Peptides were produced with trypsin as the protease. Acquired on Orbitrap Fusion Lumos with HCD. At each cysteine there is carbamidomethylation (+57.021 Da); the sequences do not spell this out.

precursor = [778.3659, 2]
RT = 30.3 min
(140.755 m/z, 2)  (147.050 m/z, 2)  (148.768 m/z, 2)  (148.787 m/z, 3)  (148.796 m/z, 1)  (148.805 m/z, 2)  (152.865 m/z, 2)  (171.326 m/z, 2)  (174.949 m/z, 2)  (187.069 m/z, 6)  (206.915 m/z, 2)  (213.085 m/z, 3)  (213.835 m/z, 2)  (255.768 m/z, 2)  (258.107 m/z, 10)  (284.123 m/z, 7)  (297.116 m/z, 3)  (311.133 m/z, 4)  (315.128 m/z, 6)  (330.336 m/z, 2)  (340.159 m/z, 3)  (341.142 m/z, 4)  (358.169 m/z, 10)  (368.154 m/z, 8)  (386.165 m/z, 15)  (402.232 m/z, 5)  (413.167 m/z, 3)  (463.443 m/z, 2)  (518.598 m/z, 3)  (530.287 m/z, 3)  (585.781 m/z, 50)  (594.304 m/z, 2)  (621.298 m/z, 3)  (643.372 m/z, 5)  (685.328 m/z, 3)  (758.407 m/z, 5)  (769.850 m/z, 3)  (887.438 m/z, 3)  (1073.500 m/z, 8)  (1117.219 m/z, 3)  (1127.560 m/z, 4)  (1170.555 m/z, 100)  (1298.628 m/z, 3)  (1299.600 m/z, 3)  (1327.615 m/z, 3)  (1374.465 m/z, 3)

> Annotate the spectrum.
{"y4": 402.232, "y5 +Q": 530.287, "y6 +I": 643.372, "y8 +ED": 887.438, "y10 +GE": 1073.500, "y11 +P": 1170.555, "y11 2+": 585.781, "y12 2+ +A": 621.298, "y14 2+ +AG": 685.328, "b2 +GE": 187.069, "b3 +A": 258.107, "b4 +G": 315.128, "b5 +A": 386.165, "b4-H2O": 297.116, "b5-H2O": 368.154, "a5": 358.169, "prec-NH3 2+": 769.850, "int. PGE": 284.123}

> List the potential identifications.
GEAGAPGEEDIQGPTK (99%)

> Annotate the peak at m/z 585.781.
The ion y11 2+ gives the peak at m/z 585.781; it corresponds to the last 11 residues (PGEEDIQGPTK), charge 2+.

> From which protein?
Secretogranin-1 (CHGB, P05060), residues 102 to 117.